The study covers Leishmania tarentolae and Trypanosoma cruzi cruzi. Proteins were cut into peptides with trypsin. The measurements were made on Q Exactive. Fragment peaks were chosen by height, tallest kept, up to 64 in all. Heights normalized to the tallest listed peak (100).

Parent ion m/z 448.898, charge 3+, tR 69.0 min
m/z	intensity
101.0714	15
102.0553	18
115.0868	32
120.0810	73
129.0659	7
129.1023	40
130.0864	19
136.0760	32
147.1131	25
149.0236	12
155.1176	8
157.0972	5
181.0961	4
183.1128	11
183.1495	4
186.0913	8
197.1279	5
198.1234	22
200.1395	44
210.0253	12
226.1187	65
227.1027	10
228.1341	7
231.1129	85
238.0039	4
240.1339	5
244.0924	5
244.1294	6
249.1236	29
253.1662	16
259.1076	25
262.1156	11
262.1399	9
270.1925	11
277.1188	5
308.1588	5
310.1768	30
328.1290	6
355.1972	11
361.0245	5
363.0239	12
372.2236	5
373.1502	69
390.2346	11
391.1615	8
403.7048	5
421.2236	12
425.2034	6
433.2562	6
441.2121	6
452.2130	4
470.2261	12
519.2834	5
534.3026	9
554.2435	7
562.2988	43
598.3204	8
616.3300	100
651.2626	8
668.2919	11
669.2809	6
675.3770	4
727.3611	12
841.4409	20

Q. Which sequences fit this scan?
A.
1. EFNLPQPEKDK	99%

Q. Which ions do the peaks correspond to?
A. y_1 147.1131, y_2 262.1399, y_3 390.2346, y_5 616.3300, y_7 841.4409, y_7(2+) 421.2236, b_2 277.1188, b_3 391.1615, y_1-18 129.1023, y_1-17 130.0864, y_2-18 244.1294, y_3-18 372.2236, y_5-18 598.3204, y_6-17 727.3611, b_2-18 259.1076, b_3-18 373.1502, a_1 102.0553, a_2 249.1236, int(PQ-28) 198.1234, int(NL-28) 200.1395, int(PQ) 226.1187, int(PE) 227.1027, int(NL) 228.1341, int(PEK) 355.1972, int(PQPE) 452.2130, int(PEKD) 470.2261, imm Q 101.0714, imm F 120.0810
Probable second peptide in the scan: LRYEINEDYK/3 at m/z 448.23, with b_2 270.1925, y_2 310.1768, y_3 425.2034, b_3 433.2562, y_4 554.2435, b_4 562.2988, y_5 668.2919